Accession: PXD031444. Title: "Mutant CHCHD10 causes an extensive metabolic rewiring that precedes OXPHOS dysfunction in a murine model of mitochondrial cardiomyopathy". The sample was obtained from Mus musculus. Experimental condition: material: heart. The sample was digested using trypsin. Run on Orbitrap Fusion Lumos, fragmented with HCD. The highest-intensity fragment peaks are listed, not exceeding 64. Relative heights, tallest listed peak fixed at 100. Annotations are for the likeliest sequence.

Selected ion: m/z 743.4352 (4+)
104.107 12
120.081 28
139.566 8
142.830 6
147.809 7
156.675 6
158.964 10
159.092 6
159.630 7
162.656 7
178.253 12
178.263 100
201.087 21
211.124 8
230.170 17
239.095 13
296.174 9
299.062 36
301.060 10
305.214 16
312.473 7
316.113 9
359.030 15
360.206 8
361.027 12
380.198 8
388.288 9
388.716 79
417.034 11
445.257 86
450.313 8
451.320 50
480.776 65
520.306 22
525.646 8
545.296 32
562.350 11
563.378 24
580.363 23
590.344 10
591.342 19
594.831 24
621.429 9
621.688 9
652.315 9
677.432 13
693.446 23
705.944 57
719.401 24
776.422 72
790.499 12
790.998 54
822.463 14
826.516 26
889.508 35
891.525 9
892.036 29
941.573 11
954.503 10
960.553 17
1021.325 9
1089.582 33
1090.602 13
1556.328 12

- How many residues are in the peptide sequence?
  A total of 21 residues.

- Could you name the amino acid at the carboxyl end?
  K, that is, lysine.

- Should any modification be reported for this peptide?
  Yes, it has a TMTpro tag on the N-terminus, a TMTpro tag on K18 and a TMTpro tag on K21.

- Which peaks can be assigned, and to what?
  451.320	y1
580.363	y2
693.446	y3
563.378	y4++
677.432	y6++
705.944	y7++
790.998	y9++
826.516	y10++
892.036	y11++
941.573	y12++
520.306	b3
591.342	b4
719.401	b5
776.422	b6
889.508	b7
1089.582	b9
562.350	y2-H2O
305.214	cleaved tag

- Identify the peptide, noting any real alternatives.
  1. (+304.21)-SGAAQGLAEVMAGLGVEK(+304.21)LEK(+304.21) [99%]

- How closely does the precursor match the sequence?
  m/z calculated: 743.4333. Resulting error: +2.5 ppm.

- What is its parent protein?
  Stalled ribosome sensor GCN1 (Gcn1, E9PVA8), residues 1714 to 1734.